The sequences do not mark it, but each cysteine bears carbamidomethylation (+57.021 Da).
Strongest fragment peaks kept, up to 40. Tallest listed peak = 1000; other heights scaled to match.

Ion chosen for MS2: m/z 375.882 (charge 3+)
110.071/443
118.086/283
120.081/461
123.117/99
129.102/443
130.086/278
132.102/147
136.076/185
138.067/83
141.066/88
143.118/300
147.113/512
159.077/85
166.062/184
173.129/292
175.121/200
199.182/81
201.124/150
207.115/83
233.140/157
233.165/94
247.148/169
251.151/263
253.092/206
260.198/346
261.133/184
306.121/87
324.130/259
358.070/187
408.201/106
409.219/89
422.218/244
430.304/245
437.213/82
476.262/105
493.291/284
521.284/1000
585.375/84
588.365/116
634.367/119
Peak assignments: 147.113 y1, 110.071 imm. H, 129.102 y1-H2O, 260.198 y2, 130.086 y1-NH3, 324.130 b3, 430.304 y4, 588.365 y6, 409.219 a4, 306.121 b3-H2O, 159.077 a2, 437.213 b4
Candidate: ADHITGTGLLK, 0.99
Matched intensity: 34%
Bonds covered: 6 of 10
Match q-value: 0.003
Species: Danio rerio
Precursor neutral mass: 1124.624 Da
Termini: one end was not made by the enzyme
Order not fixed by the main ion series: A1-H3, G6-T7, G8-L9

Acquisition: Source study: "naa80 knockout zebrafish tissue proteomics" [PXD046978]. Source organism: Danio rerio. Sample details: material: gut; genotype: wild type. Protein cleavage by trypsin. Which instrument and fragmentation? Orbitrap Exploris 480 and HCD.